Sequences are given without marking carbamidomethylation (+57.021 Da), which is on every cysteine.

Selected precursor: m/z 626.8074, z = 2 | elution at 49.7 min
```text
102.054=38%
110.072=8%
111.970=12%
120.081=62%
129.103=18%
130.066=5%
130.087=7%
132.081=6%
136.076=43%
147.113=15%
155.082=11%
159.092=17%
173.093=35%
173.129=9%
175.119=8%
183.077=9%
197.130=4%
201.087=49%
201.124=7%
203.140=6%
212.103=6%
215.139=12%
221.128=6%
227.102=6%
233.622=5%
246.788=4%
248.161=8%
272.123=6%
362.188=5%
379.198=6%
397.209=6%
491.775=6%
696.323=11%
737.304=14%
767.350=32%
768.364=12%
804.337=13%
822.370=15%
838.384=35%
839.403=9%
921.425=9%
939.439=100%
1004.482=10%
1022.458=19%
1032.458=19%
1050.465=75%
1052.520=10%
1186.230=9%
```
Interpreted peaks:
* 939.44 = y(10)+
* 1050.47 = b(11)+
* 201.09 = b(2)+
* 102.05 = a(1)+
* 173.09 = a(2)+
* 838.38 = y(9)+
* 767.35 = y(8)+
* 1032.46 = b(11)-H2O+
* 822.37 = b(9)+
* 804.34 = b(9)-H2O+
* 215.14 = int IT
* 696.32 = y(7)+
* 1052.52 = y(11)+
* 183.08 = b(2)-H2O+
* 921.43 = b(10)+
* 203.14 = y(2)+
* 397.21 = b(4)-H2O+
* 197.13 = int IT-H2O
Proposed peptide: EAITAAGGEVEIA, carrying a sodium ion in place of a proton (+21.982 Da) at an undetermined site
Reliability: 90%

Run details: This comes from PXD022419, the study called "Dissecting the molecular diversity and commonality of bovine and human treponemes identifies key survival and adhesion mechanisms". Experimental condition: organism: Treponema pedis; material: cell pellet. Enzyme: trypsin. The instrument in this experiment was Q Exactive.